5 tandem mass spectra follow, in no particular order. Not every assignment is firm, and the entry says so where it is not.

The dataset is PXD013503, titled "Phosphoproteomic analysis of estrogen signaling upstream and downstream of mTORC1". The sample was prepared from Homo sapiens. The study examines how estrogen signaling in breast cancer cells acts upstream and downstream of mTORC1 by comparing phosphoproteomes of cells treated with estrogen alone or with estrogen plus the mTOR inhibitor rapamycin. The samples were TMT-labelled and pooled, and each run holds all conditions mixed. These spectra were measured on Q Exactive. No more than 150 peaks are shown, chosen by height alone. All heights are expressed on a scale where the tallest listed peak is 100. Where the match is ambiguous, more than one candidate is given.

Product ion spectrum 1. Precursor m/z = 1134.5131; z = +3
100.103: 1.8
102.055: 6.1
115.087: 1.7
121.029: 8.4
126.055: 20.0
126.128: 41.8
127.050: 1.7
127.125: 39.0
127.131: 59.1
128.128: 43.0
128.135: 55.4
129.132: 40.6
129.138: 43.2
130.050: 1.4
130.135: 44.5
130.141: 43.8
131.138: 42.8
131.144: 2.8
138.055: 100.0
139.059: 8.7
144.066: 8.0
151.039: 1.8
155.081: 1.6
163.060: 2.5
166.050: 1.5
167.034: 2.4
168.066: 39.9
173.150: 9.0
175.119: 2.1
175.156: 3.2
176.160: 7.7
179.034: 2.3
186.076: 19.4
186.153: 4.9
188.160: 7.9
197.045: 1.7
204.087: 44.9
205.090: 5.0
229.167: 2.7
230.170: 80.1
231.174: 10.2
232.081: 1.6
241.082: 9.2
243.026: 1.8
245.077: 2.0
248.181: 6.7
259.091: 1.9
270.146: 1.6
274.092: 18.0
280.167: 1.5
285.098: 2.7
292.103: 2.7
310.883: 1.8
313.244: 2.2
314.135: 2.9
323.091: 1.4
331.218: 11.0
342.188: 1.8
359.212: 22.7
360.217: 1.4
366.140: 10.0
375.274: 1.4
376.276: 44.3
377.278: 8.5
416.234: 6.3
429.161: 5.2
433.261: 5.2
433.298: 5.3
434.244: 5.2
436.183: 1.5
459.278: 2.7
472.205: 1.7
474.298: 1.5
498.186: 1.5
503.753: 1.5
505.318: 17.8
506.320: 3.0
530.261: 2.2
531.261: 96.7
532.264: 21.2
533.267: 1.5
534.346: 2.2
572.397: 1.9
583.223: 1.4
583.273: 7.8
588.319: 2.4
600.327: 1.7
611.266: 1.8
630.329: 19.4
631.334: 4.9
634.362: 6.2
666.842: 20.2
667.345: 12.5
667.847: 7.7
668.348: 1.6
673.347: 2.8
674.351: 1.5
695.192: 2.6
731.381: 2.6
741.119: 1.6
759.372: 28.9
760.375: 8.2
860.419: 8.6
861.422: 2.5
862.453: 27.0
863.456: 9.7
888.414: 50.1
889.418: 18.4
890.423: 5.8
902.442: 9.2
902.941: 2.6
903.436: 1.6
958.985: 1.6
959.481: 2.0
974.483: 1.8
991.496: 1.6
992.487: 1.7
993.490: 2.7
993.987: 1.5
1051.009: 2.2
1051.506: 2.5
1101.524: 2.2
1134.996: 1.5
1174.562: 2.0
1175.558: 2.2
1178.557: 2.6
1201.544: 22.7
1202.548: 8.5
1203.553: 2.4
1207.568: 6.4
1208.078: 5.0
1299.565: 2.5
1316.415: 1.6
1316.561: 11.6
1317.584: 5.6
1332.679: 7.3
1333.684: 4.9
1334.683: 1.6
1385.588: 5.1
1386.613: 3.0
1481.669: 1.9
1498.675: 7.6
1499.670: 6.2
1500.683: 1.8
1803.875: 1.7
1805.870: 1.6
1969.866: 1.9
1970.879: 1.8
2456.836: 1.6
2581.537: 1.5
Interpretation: (+229.16)-EGDVEEPTDDS(+79.97)LPTTGDAGGREPMEEK(+229.16) at M+2, very strong
Modified residues: a TMT 6/10/11-plex tag on the N-terminus, phosphorylation on S11 and a TMT 6/10/11-plex tag on K27
Calculated monoisotopic mass: 3398.5115 Da
Matched intensity: 72%
Cleavages seen: 16 of 26
Protein: General transcription factor 3C polypeptide 4 (GTF3C4, Q9UKN8)
Stretches of unproven order: P7-D9, P13-D17, A18-R21, P23-M24
What each peak is:
mz,ion
531.26,b3
230.17,tag ion
127.13,reporter ion
128.14,reporter ion
888.41,b6
130.14,reporter ion
376.28,y1
130.14,reporter ion
129.14,reporter ion
128.13,reporter ion
131.14,reporter ion
126.13,reporter ion
129.13,reporter ion
127.13,reporter ion
759.37,b5
862.45,y5
359.21,b1
1201.54,b9
532.26,b3 isotope
666.84,y10^2
630.33,b4
889.42,b6 isotope
505.32,y2
667.35,y10^2 isotope
1316.56,b10
331.22,a1
231.17,tag ion isotope
863.46,y5 isotope
241.08,internal-EE-H2O
902.44,y15^2
860.42,a6
377.28,y1 isotope
1202.55,b9 isotope
760.38,b5 isotope
667.85,y10^2 2nd isotope
1498.68,b12-H3PO4
1332.68,y10
1207.57,y21-H3PO4^2
416.23,b2
1499.67,b12-H3PO4 isotope
634.36,y3
102.06,immonium E
890.42,b6 2nd isotope
1317.58,b10 isotope
429.16,internal-PTDD
1208.08,y21-H3PO4^2 isotope
631.33,b4 isotope
1333.68,y10 isotope
506.32,y2 isotope
314.14,internal-PTD
131.14,reporter ion
993.49,y17-H3PO4^2
731.38,a5
902.94,y15^2 isotope
1051.51,y18-H3PO4^2 isotope
861.42,a6 isotope
1203.55,b9 2nd isotope
1051.01,y18-H3PO4^2
959.48,y16^2 isotope
1969.87,b17-H3PO4
259.09,internal-EE
1500.68,b12-H3PO4 2nd isotope
1970.88,b17-H3PO4 isotope
342.19,internal-AGGR
992.49,y6 isotope
1803.88,y15
472.21,internal-PTTGD
668.35,y10^2 3rd isotope
958.99,y16^2
1334.68,y10 2nd isotope
991.50,y6
903.44,y15^2 2nd isotope
993.99,y17-H3PO4^2 isotope
533.27,b3 2nd isotope
360.22,b1 isotope

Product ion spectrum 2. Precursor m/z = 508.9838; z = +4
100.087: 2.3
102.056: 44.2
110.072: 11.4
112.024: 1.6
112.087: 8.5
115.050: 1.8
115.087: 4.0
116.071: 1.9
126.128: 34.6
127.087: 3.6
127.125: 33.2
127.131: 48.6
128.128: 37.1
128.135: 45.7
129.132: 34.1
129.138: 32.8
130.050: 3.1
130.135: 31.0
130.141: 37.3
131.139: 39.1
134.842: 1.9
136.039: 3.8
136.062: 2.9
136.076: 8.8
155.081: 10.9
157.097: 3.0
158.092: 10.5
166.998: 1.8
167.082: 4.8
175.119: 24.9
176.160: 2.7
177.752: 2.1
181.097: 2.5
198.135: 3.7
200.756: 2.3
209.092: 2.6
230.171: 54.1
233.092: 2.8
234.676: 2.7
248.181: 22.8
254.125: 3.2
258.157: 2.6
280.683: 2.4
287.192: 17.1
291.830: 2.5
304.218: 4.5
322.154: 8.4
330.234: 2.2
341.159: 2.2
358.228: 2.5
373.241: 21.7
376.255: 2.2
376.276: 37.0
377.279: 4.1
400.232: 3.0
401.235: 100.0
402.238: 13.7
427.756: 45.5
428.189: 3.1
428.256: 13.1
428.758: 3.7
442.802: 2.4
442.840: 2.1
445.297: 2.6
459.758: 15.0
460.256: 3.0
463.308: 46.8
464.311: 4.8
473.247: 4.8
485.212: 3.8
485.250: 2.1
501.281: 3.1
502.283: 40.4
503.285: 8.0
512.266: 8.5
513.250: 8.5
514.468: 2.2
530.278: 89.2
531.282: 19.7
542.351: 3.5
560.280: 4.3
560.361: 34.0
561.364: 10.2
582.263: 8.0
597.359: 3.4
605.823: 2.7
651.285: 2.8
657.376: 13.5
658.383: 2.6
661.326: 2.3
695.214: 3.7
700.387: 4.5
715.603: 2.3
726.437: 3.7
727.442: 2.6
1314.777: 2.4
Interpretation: (+229.16)-GNEPGSDRS(+79.97)PS(+79.97)PSK(+229.16), moderate; alternatively (+229.16)-GNEPGS(+79.97)DRSPS(+79.97)PSK(+229.16), very weak; alternatively (+229.16)-GNEPGS(+79.97)DRS(+79.97)PSPSK(+229.16), very weak
Too few site-determining ions to place the modification firmly.
Protein: Regulation of nuclear pre-mRNA domain-containing protein 2 (RPRD2, Q5VT52)
What each peak is under the best match:
mz,ion
401.24,b2
530.28,b3
230.17,tag ion
127.13,reporter ion
463.31,y2
128.14,reporter ion
102.06,immonium E
502.28,a3
131.14,reporter ion
130.14,reporter ion
128.13,reporter ion
376.28,y1
126.13,reporter ion
129.13,reporter ion
560.36,y3
127.13,reporter ion
129.14,reporter ion
130.14,reporter ion
373.24,a2
531.28,b3 isotope
287.19,b1
402.24,b2 isotope
155.08,internal-PG
561.36,y3 isotope
513.25,b3-NH3
512.27,b3-H2O
112.09,immonium R-NH3
503.29,a3 isotope
464.31,y2 isotope
377.28,y1 isotope
726.44,y5-H3PO4
127.09,internal-PG-CO
542.35,y3-H2O
445.30,y2-H2O
727.44,y5-H3PO4 isotope
280.68,y3^2

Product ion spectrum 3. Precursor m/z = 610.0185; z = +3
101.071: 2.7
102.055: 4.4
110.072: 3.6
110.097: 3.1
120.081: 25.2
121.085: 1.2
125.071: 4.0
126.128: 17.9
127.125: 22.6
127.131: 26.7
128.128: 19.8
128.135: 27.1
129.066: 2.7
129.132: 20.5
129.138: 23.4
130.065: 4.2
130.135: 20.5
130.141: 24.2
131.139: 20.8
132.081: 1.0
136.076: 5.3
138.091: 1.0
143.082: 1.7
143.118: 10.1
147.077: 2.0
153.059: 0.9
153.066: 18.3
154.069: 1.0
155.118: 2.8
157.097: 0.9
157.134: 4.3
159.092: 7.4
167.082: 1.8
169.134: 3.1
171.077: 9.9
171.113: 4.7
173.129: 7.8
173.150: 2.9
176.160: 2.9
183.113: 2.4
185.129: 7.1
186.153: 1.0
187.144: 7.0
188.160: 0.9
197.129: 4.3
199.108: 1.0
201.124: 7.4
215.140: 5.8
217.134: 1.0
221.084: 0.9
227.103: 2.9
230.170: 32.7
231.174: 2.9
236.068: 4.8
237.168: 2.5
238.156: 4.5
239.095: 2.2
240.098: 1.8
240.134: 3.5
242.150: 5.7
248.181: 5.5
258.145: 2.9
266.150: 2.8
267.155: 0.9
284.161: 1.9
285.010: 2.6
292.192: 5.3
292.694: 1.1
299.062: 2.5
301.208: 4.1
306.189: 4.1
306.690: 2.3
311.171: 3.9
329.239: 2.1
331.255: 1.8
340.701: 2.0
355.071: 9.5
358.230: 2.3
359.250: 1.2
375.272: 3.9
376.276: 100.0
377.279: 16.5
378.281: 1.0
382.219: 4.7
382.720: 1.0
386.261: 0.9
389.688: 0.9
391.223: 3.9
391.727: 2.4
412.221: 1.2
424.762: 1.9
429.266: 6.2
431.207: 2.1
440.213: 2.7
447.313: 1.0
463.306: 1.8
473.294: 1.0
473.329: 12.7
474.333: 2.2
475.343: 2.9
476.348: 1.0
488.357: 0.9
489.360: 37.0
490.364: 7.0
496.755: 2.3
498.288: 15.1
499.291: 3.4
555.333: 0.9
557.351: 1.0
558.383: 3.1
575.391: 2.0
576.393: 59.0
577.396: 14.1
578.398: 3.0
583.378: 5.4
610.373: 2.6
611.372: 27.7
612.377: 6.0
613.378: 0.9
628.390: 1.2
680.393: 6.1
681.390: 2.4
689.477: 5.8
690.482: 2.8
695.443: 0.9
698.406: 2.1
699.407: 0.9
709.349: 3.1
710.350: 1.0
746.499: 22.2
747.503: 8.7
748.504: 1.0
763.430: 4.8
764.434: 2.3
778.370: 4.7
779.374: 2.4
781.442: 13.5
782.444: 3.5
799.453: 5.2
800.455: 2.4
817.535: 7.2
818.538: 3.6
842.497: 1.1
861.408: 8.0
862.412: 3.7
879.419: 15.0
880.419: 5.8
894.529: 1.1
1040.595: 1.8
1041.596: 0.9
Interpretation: (+229.16)-AGAS(+79.97)ISTLAGLSLK(+229.16) at M+1, very strong
Modified residues: a TMT 6/10/11-plex tag on the N-terminus, phosphorylation on S4 and a TMT 6/10/11-plex tag on K14
Calculated monoisotopic mass: 1826.0320 Da
Matched intensity: 68%
Cleavages seen: 10 of 13
Protein: Dynactin subunit 4 (DCTN4, Q9UJW0)
Stretches of unproven order: S4-I5, S6-L8
What each peak is:
mz,ion
376.28,y1
576.39,y3
489.36,y2
230.17,tag ion
128.14,reporter ion
127.13,reporter ion
130.14,reporter ion
129.14,reporter ion
127.13,reporter ion
746.50,y5
131.14,reporter ion
129.13,reporter ion
130.14,reporter ion
128.13,reporter ion
126.13,reporter ion
377.28,y1 isotope
498.29,b4-H3PO4
879.42,b7-H2O
577.40,y3 isotope
143.12,internal-GL-CO
747.50,y5 isotope
173.13,internal-IS-CO
201.12,internal-IS
817.54,y6
185.13,internal-LA
187.14,internal-TL-CO
490.36,y2 isotope
429.27,b3
689.48,y4
880.42,b7-H2O isotope
215.14,internal-TL
242.15,internal-LAG
799.45,b7-H3PO4
171.11,internal-GL
778.37,b6-H2O
157.13,internal-LA-CO
197.13,internal-TL-H2O
301.21,b1
818.54,y6 isotope
240.13,internal-GLS-H2O
499.29,b4-H3PO4 isotope
558.38,y3-H2O
709.35,b5
578.40,y3 2nd isotope
231.17,tag ion isotope
258.15,internal-GLS
690.48,y4 isotope
101.07,internal-GA-CO
129.07,internal-GA
800.46,b7-H3PO4 isotope
183.11,internal-IS-H2O
779.37,b6-H2O isotope
358.23,b2
698.41,b6-H3PO4
1040.60,b10-H3PO4
359.25,y1-NH3
710.35,b5 isotope
378.28,y1 2nd isotope
748.50,y5 2nd isotope
1041.60,b10-H3PO4 isotope
699.41,b6-H3PO4 isotope

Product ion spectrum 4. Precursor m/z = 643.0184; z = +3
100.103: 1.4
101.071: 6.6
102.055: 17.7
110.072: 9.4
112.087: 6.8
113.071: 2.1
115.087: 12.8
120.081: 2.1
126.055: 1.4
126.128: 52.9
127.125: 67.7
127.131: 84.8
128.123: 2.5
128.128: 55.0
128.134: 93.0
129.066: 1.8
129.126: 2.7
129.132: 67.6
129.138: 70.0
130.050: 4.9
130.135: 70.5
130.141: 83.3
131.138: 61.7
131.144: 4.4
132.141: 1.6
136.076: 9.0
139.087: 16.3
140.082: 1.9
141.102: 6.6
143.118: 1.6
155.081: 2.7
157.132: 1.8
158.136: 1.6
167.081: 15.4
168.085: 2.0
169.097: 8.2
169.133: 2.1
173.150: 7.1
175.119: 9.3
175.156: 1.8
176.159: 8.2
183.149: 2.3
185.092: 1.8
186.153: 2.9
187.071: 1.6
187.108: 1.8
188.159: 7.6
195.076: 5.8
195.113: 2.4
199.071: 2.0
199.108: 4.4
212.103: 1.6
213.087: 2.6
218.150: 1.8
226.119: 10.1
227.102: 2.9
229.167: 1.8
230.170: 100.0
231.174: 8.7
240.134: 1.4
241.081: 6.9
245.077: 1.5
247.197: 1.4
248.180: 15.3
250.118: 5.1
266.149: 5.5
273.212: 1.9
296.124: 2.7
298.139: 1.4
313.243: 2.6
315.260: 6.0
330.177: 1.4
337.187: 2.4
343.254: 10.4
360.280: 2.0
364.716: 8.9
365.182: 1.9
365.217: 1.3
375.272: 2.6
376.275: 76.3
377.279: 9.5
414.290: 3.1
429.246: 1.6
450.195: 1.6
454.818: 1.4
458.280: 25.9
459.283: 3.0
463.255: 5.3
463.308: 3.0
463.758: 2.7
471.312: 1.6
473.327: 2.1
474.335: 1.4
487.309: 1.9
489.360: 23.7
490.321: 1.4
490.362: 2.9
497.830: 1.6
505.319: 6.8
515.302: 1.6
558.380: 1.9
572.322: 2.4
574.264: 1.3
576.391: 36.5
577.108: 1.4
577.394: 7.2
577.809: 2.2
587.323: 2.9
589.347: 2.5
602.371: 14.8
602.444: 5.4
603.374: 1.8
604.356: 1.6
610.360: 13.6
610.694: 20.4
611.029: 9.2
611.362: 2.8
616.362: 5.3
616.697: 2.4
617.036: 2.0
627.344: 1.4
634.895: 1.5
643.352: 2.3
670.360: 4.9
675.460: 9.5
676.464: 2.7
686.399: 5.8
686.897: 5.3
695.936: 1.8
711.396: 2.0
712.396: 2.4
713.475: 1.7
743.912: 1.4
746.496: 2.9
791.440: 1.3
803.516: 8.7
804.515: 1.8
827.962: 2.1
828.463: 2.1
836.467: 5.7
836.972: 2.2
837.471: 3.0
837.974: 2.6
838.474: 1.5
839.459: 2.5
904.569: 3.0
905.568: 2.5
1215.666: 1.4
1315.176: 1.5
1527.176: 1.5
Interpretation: (+229.16)-LDGGRQS(+79.97)TGAVSLK(+229.16), very strong
Modified residues: a TMT 6/10/11-plex tag on the N-terminus, phosphorylation on S7 and a TMT 6/10/11-plex tag on K14
Calculated monoisotopic mass: 1926.0341 Da
Precursor mass error: -0.4 ppm
Matched intensity: 76%
Cleavages seen: 12 of 13
Protein: CDK5 and ABL1 enzyme substrate 1 (CABLES1, Q8TDN4)
Stretches of unproven order: Q6-S7
What each peak is:
mz,ion
230.17,tag ion
128.13,reporter ion
127.13,reporter ion
130.14,reporter ion
376.28,y1
130.14,reporter ion
129.14,reporter ion
127.13,reporter ion
129.13,reporter ion
131.14,reporter ion
128.13,reporter ion
126.13,reporter ion
576.39,y3
458.28,b2
489.36,y2
610.69,precursor-H3PO4^3 isotope
610.36,precursor-H3PO4^3
343.25,b1
377.28,y1 isotope
675.46,y4
611.03,precursor-H3PO4^3 2nd isotope
364.72,b5^2
803.52,y6
231.17,tag ion isotope
577.39,y3 isotope
112.09,immonium R-NH3
101.07,immonium Q
315.26,a1
686.40,y12-H3PO4^2
463.26,b7-H3PO4^2
686.90,y12-H3PO4^2 isotope
131.14,reporter ion
459.28,b2 isotope
904.57,y7
746.50,y5
490.36,y2 isotope
611.36,precursor-H3PO4^3 3rd isotope
129.13,reporter ion
676.46,y4 isotope
463.76,b7-H3PO4^2 isotope
905.57,y7 isotope
839.46,b6-NH3
128.12,reporter ion
572.32,b4
577.81,b10-H3PO4^2
711.40,b5-NH3
558.38,y3-H2O
487.31,a3
804.52,y6 isotope
132.14,reporter ion isotope
515.30,b3
743.91,y13-H3PO4^2
627.34,b11-H3PO4^2
365.22,b5^2 isotope

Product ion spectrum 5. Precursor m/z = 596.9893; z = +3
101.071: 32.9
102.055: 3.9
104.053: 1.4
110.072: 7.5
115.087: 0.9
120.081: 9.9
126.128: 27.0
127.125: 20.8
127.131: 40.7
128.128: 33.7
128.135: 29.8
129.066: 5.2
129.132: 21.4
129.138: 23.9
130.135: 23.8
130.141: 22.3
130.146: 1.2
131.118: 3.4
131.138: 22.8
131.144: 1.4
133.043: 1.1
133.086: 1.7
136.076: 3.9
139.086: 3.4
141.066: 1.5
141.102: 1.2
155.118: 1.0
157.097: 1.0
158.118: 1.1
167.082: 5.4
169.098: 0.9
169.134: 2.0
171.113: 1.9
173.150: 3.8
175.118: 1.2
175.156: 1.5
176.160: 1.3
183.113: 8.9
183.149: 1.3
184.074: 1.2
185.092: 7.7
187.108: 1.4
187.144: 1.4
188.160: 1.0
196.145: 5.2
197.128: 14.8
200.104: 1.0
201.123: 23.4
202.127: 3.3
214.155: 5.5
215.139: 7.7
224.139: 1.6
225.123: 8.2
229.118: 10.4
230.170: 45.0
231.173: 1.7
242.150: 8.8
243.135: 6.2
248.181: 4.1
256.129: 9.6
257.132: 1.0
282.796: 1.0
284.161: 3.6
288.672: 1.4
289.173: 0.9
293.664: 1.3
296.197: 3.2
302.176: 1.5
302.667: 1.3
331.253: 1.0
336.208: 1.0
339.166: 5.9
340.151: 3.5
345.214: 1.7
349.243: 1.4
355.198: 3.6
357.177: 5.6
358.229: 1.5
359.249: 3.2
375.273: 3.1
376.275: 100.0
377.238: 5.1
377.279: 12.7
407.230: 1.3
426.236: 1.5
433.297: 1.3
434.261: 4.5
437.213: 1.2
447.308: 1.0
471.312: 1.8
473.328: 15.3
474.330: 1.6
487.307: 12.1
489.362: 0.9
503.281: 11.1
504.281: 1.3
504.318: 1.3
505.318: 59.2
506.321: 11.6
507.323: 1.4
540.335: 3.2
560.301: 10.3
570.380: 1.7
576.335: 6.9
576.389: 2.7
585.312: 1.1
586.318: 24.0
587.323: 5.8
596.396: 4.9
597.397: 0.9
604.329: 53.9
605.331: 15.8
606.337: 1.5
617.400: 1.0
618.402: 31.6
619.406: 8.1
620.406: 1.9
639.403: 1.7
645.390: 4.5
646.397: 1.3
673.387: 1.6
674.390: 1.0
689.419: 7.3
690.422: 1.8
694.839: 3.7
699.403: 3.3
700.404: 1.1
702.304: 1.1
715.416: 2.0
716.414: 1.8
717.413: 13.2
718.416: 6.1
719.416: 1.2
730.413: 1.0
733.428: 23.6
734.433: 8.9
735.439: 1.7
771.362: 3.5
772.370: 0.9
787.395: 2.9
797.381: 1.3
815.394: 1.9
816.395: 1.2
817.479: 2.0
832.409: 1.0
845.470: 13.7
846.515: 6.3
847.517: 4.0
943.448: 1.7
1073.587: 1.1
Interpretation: (+229.16)-FGS(+79.97)TLQLDLEK(+229.16), strong; alternatively (+229.16)-FGST(+79.97)LQLDLEK(+229.16), very weak
Too few site-determining ions to place the modification firmly.
Modified residues: a TMT 6/10/11-plex tag on the N-terminus, phosphorylation on S3 and a TMT 6/10/11-plex tag on K11
Calculated monoisotopic mass: 1787.9476 Da
Precursor mass error: -0.9 ppm
Matched intensity: 78%
Cleavages seen: 9 of 10
Protein: R3H and coiled-coil domain-containing protein 1 (R3HCC1, Q9Y3T6)
Stretches of unproven order: S3-T4
What each peak is under the best match:
mz,ion
376.28,y1
505.32,y2
604.33,b4-H3PO4
230.17,tag ion
127.13,reporter ion
128.13,reporter ion
101.07,immonium Q
618.40,y3
128.14,reporter ion
126.13,reporter ion
129.14,reporter ion
130.14,reporter ion
733.43,y4
201.12,internal-LD-CO
131.14,reporter ion
130.14,reporter ion
129.13,reporter ion
127.13,reporter ion
605.33,b4-H3PO4 isotope
197.13,internal-TL-H2O
845.47,b6-H3PO4
717.41,b5-H3PO4
377.28,y1 isotope
487.31,y2-H2O
506.32,y2 isotope
503.28,b3-H3PO4
229.12,internal-LD
120.08,immonium F
734.43,y4 isotope
242.15,internal-LQ
225.12,internal-LE-H2O
619.41,y3 isotope
215.14,internal-TL
846.52,y5
243.14,internal-LE
718.42,b5-H3PO4 isotope
357.18,internal-QLD
214.16,internal-LQ-CO
377.24,b1
434.26,b2
847.52,y5 isotope
102.06,immonium E
202.13,internal-LD-CO isotope
359.25,y1-NH3
787.40,a5
715.42,y4-H2O
815.39,b5
620.41,y3 2nd isotope
716.41,y4-H2O isotope
231.17,tag ion isotope
943.45,b6
735.44,y4 2nd isotope
606.34,b4-H3PO4 2nd isotope
349.24,a1
187.14,internal-TL-CO
131.14,reporter ion
507.32,y2 2nd isotope
797.38,b5-H2O
504.28,b3-H3PO4 isotope
130.15,reporter ion
719.42,b5-H3PO4 2nd isotope
816.40,b5 isotope
1073.59,b8-H3PO4
702.30,b4